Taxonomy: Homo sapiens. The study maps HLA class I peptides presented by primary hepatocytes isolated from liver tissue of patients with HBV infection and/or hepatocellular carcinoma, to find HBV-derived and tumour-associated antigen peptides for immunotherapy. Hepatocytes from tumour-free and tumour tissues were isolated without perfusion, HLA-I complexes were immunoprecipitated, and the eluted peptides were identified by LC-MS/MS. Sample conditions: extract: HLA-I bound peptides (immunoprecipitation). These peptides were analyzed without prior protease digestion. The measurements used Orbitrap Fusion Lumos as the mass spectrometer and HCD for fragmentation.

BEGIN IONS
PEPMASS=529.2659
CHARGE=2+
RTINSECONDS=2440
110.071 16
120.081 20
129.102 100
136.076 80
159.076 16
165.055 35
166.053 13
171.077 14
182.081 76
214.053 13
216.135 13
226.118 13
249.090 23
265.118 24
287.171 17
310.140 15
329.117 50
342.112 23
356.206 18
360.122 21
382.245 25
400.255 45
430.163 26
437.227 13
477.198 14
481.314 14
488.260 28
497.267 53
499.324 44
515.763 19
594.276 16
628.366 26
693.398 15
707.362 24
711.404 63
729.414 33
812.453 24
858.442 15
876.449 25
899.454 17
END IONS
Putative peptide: ASKLVETM(+15.99)Y [almost certain]
Formula: C46H76N10O16S; Monoisotopic mass: 1056.5161 Da; Mass error: +1.0 ppm; Species: Homo sapiens; Residues the ladder does not order: A1-S2
Peak labels: Imm-Y 136.076 | b2 159.076 | y1 182.081 | int SK 216.135 | int TM(+15.99) 249.090 | y2-CH4SO 265.118 | b3 287.171 | y2 329.117 | b7-H2O++ 356.206 | b4-H2O 382.245 | b4 400.255 | y3 430.163 | int VETM(+15.99) 477.198 | b5-H2O 481.314 | precursor-CH4SO++ 497.267 | b5 499.324 | y5-CH4SO 594.276 | b6 628.366 | y6-CH4SO 707.362 | b7-H2O 711.404 | b7 729.414 | b8-CH4SO 812.453 | b8-H2O 858.442 | b8 876.449 | y7 899.454